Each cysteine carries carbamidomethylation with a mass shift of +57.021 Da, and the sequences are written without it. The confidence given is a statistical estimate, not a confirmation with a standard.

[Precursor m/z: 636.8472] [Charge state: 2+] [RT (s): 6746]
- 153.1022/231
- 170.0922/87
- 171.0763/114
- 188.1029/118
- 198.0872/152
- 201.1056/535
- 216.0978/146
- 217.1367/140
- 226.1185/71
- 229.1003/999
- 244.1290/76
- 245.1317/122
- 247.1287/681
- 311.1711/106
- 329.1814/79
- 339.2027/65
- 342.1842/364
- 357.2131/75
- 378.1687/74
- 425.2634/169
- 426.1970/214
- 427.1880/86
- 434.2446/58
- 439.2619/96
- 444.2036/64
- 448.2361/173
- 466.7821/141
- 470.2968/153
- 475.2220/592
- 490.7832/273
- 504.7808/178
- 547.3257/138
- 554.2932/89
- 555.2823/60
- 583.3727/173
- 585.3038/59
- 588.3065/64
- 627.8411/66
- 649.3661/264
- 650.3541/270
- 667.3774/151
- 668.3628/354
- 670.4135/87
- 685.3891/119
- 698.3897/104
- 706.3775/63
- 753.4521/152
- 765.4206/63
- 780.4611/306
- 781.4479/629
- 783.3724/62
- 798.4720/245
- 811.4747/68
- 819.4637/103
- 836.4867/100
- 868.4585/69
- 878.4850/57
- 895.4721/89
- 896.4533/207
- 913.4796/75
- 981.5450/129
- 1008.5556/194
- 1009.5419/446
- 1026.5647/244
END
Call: QSLDKLLPMID
Estimated confidence: almost certain, 99%
Mods: none | Chemical formula: C56H97N13O18S | Theoretical neutral mass: 1271.6795 Da | Matched intensity: 68% | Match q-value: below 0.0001 | Protein's organism: Ruegeria pomeroyi | Observed mass: 1271.680 Da
Matched peaks: 188.1029 is a2, 198.0872 is b2-H2O, 201.1056 is internal PM-CO, 216.0978 is b2, 217.1367 is internal MI-CO, 229.1003 is internal PM, 244.1290 is internal DK, 245.1317 is internal MI, 247.1287 is y2, 311.1711 is b3-H2O, 329.1814 is b3, 342.1842 is internal LPM, 357.2131 is internal LDK, 378.1687 is y3, 426.1970 is b4-H2O, 439.2619 is b8-H2O++, 470.2968 is internal LDKL, 475.2220 is y4, 504.7808 is b9-H2O++, 554.2932 is b5-H2O, 555.2823 is b5-NH3, 588.3065 is y5, 627.8411 is p-H2O++, 667.3774 is b6-H2O, 668.3628 is b6-NH3, 685.3891 is b6, 780.4611 is b7-H2O, 781.4479 is b7-NH3, 798.4720 is b7, 811.4747 is y7-H2O, 1008.5556 is b9-H2O, 1009.5419 is b9-NH3, 1026.5647 is b9

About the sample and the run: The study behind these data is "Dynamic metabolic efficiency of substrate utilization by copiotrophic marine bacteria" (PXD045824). Species in the dataset: Alteromonas macleodii and Ruegeria pomeroyi DSS-3. Experimental condition: strain: DSS-3; material: cells; medium: glucose + acetate. Digested with trypsin. Instrument of acquisition: Orbitrap Fusion.